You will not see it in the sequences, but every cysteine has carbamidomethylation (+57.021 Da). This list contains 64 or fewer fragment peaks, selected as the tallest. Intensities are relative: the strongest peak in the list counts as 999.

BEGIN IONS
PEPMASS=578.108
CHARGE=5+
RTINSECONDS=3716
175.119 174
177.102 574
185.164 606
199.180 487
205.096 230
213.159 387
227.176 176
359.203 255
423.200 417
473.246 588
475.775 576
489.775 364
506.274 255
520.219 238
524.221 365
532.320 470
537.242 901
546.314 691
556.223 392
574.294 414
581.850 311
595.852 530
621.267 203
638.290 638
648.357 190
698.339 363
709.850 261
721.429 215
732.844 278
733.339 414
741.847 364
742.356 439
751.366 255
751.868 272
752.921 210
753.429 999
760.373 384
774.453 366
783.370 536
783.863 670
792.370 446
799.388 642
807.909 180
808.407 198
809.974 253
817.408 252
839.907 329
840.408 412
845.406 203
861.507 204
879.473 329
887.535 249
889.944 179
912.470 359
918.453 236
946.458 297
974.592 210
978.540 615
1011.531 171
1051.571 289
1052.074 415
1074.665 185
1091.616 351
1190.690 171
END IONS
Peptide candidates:
1. GFFKKGDVVIVLTGWRPGSGFTNTM[Oxidation]R (0.90)
Modified residues: oxidation on M25
Monoisotopic mass: 2885.5011 Da
Bond coverage: 12 of 25
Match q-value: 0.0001
Taxon: Mus musculus
Precursor neutral mass: 2885.504 Da
Order taken from the database: G1-F2, F3-V8, G14-G20, T24-M25
Annotated peaks: y1 175.119, a2 177.102, int VI-28 185.164, b2 205.096, int VI 213.159, y3-64 359.203, y3 423.200, y4-64 473.246, b9^2 489.775, y4-17 520.219, y4 537.242, b10^2 546.314, y5-64 574.294, b11^2 595.852, y5-17 621.267, y5 638.290, y13-64^2 709.850, y13-18^2 732.844, y13-17^2 733.339, y13^2 741.847, y13^2 isotope 742.356, y14-64^2 760.373, y14-18^2 783.370, y14-17^2 783.863, y14^2 792.370, y15-18^2 839.907, y15-17^2 840.408, b8 879.473, b9 978.540, b20^2 1051.571, b20^2 isotope 1052.074, b10 1091.616, b11 1190.690

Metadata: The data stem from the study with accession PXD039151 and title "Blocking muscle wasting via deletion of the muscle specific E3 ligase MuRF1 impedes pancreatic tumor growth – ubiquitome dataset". The sample was prepared from Mus musculus. Sample details: material: tibialis anterior muscle (pooled); extract: diGly (K-ε-GG) ubiquitin remnant peptide enrichment. Digestion: trypsin. Spectra were recorded on Orbitrap Fusion Lumos using HCD fragmentation.